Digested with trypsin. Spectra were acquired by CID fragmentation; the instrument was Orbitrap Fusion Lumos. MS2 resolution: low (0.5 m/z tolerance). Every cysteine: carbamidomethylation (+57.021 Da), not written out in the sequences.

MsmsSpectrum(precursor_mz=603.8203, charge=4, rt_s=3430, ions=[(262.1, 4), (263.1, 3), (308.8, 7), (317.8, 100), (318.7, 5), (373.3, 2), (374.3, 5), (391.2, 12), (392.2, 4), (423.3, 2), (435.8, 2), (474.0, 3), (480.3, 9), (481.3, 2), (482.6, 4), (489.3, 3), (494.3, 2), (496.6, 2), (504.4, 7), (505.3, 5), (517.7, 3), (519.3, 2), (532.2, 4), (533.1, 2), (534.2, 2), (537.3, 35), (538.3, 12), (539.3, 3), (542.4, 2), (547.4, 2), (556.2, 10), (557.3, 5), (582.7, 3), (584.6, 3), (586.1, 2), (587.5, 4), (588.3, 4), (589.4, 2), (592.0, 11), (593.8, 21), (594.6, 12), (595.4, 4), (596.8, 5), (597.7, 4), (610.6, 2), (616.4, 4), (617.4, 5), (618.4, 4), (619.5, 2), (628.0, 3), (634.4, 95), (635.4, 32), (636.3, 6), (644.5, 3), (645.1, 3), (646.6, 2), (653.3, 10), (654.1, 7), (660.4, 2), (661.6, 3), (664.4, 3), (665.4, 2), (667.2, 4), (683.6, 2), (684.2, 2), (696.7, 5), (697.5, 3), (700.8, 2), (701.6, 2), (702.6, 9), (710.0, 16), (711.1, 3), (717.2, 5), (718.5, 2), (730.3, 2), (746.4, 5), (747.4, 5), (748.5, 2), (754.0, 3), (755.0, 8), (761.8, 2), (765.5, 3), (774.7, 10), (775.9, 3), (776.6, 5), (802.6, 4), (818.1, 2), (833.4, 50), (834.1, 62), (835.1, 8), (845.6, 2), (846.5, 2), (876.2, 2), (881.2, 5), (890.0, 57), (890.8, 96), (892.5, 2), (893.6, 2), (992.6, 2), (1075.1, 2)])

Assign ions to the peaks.
y4	480.3
y5	537.3
y6	634.4
y6^2+	317.8
b13^2+	702.6
b15^2+	833.4
b15^3+	556.2
b16^2+	890.0
b16^3+	593.8
y4 M+1	481.3
y5 M+1	538.3
y6 M+1	635.4

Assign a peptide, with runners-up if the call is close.
LIKDEEPSHIAVAFDLPGGTFR
ID confidence: 99%

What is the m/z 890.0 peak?
m/z 890.0 is b16^2+: the first 16 residues (LIKDEEPSHIAVAFDL), charge 2+.

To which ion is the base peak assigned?
The peak at m/z 317.8 is the ion y6^2+, which here means the last 6 residues (PGGTFR), charge 2+.

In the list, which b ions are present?
b13, b15 and b16.